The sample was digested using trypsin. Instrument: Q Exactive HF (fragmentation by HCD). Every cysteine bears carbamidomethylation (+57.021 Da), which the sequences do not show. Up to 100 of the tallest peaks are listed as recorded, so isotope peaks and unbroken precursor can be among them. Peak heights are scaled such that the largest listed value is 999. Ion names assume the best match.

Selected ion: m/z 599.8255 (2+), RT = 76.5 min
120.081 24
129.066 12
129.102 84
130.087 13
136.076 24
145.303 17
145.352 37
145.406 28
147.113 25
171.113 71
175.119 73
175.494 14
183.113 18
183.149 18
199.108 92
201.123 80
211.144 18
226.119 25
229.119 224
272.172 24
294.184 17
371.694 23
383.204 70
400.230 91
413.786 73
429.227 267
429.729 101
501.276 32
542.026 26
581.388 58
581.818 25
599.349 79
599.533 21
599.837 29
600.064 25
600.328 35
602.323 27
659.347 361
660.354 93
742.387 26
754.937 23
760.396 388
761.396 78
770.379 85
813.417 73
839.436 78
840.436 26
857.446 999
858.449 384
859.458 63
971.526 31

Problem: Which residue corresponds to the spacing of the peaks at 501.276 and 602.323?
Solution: The gap equals 101.047 and corresponds to threonine (T), which has a residue mass of 101.048.

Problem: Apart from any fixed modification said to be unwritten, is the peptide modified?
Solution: No, there is none to report.

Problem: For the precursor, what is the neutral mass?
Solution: Computed: 1197.636 Da. Method: (m/z − 1.00728) × 2.

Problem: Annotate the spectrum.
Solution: internal-PT-CO at 171.113, y1 at 175.119, internal-IP-CO at 183.149, internal-PT at 199.108, a2 at 201.123, internal-IP at 211.144, internal-PQ at 226.119, b2 at 229.119, y7-H2O^2 at 371.694, y3-NH3 at 383.204, y3 at 400.230, y8^2 at 429.227, y8^2 iso1 at 429.729, y4 at 501.276, y5 at 602.323, y6 at 659.347, y6 iso1 at 660.354, y7-H2O at 742.387, y7 at 760.396, y7 iso1 at 761.396, y8-H2O at 839.436, y8-H2O iso1 at 840.436, y8 at 857.446, y8 iso1 at 858.449, y8 iso2 at 859.458

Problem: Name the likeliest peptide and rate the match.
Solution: {"LDIPTGTTPQR": "almost certain, 99%"}

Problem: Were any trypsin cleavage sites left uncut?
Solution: No site was missed.

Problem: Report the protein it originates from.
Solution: Kinesin-like protein KIF11 (KIF11, P52732), residues 919 to 929.

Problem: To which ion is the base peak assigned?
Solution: The m/z 857.446 peak is y8, meaning the last 8 residues (PTGTTPQR), charge 1+.

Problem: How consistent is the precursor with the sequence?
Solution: Theoretical m/z 599.8250; mass error +0.9 ppm.